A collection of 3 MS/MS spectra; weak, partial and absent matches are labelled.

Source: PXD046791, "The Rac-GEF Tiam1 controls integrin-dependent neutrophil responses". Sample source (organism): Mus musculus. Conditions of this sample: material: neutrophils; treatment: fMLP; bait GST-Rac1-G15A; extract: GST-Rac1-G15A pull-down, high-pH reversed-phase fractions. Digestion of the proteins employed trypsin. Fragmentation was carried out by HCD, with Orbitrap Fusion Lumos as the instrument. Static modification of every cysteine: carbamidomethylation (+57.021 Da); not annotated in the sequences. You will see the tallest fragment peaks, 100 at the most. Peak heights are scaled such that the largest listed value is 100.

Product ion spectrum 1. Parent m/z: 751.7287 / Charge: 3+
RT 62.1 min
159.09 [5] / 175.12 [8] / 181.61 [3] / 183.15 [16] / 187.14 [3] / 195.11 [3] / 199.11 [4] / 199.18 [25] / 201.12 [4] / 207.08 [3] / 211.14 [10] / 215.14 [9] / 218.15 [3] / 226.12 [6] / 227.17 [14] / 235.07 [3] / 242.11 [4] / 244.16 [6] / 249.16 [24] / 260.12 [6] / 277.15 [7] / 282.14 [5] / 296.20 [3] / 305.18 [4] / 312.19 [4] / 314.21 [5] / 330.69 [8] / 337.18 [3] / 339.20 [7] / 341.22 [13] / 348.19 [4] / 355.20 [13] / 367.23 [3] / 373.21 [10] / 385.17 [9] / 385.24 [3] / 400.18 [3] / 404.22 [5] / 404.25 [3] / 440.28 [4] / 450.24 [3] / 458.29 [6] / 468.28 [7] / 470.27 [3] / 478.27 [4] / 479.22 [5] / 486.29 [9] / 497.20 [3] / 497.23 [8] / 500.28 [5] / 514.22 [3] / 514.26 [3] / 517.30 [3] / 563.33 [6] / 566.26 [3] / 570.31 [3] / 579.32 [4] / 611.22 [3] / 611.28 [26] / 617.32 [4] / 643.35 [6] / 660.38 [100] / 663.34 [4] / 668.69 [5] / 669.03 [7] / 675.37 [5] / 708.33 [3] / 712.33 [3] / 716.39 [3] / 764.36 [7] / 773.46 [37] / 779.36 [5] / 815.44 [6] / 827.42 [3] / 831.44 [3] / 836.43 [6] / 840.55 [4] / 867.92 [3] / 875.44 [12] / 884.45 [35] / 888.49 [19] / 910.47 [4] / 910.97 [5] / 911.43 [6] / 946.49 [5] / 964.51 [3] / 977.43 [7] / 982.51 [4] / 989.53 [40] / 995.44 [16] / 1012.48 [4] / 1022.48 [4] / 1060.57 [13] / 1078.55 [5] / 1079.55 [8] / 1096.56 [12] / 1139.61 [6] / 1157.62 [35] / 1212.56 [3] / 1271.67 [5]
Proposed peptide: LLSATPPSSQNPATN[Deamidated]IPLQFR 99%
Interpreted peaks: [(175.12, "y(1)"), (450.24, "y(3)"), (563.33, "y(4)"), (660.38, "y(5)"), (330.69, "y(5)²⁺"), (773.46, "y(6)"), (888.49, "y(7)"), (989.53, "y(8)"), (1060.57, "y(9)"), (1157.62, "y(10)"), (579.32, "y(10)²⁺"), (1271.67, "y(11)"), (884.45, "y(16)²⁺"), (227.17, "b(2)"), (314.21, "b(3)"), (385.24, "b(4)"), (486.29, "b(5)"), (982.51, "b(10)"), (1096.56, "b(11)"), (643.35, "y(5)-NH3"), (1139.61, "y(10)-H2O"), (570.31, "y(10)-H2O²⁺"), (875.44, "y(16)-H2O²⁺"), (296.20, "b(3)-H2O"), (367.23, "b(4)-H2O"), (468.28, "b(5)-H2O"), (964.51, "b(10)-H2O"), (1078.55, "b(11)-H2O"), (199.18, "a(2)"), (458.29, "a(5)"), (183.15, "IP-CO internal"), (195.11, "PP internal"), (199.11, "TP internal"), (201.12, "LS internal"), (211.14, "IP internal"), (242.11, "SAT-H2O internal"), (260.12, "SAT internal"), (282.14, "PPS internal"), (339.20, "PLQ internal"), (373.21, "LSAT internal"), (385.17, "PATN[Deamidated] internal"), (400.18, "PSSQ internal"), (497.23, "PPSSQ internal"), (514.22, "PSSQN internal"), (611.28, "PPSSQN internal")]

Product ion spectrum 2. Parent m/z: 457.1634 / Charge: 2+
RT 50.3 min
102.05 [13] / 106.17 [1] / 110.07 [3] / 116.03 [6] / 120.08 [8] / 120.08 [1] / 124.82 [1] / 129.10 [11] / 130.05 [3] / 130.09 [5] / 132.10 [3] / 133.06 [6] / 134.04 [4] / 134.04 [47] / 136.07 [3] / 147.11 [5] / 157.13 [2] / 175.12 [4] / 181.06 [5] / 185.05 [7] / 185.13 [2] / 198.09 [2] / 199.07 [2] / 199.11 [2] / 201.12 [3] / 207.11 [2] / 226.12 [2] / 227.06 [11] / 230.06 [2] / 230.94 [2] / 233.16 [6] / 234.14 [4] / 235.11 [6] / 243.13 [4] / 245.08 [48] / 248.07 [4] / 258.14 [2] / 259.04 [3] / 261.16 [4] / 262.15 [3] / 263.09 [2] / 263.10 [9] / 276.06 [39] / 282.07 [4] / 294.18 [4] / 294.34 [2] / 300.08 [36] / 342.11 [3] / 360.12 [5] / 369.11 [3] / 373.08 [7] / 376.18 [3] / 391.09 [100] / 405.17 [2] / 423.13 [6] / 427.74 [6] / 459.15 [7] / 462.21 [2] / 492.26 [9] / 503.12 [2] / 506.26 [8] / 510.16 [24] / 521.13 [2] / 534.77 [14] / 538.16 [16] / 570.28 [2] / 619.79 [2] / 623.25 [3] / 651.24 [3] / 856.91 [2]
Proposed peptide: DCDFLED 95%
Interpreted peaks: [(134.04, "y(1)"), (263.09, "y(2)"), (276.06, "b(2)"), (391.09, "b(3)"), (538.16, "b(4)"), (651.24, "b(5)"), (116.03, "y(1)-H2O"), (245.08, "y(2)-H2O"), (373.08, "b(3)-H2O"), (248.07, "a(2)"), (510.16, "a(4)"), (623.25, "a(5)"), (233.16, "FL-CO internal"), (235.11, "DF-CO internal"), (243.13, "LE internal"), (261.16, "FL internal"), (263.10, "DF internal"), (376.18, "DFL internal"), (423.13, "CDF internal"), (102.05, "imm. E"), (120.08, "imm. F")]

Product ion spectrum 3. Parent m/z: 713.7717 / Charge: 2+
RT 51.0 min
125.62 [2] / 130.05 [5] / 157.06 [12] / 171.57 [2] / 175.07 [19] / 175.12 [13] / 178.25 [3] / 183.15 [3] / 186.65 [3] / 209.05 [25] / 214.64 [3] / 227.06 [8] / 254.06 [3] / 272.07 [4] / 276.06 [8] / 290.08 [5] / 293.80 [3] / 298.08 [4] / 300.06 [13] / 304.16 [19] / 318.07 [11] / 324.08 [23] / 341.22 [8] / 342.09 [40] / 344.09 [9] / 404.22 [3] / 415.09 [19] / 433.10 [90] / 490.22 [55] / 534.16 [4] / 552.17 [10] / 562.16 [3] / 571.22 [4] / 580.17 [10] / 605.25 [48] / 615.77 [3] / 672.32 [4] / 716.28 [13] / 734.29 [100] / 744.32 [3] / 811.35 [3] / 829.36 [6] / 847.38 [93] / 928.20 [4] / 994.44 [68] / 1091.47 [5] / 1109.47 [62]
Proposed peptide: [Acetyl]-DCDFLEDGEER 80%
Interpreted peaks: [(175.12, "y(1)"), (304.16, "y(2)"), (490.22, "y(4)"), (605.25, "y(5)"), (734.29, "y(6)"), (847.38, "y(7)"), (994.44, "y(8)"), (1109.47, "y(9)"), (318.07, "b(2)"), (433.10, "b(3)"), (580.17, "b(4)"), (716.28, "y(6)-H2O"), (829.36, "y(7)-H2O"), (1091.47, "y(9)-H2O"), (300.06, "b(2)-H2O"), (415.09, "b(3)-H2O"), (562.16, "b(4)-H2O"), (130.05, "a(1)"), (290.08, "a(2)"), (552.17, "a(4)"), (276.06, "CD internal")]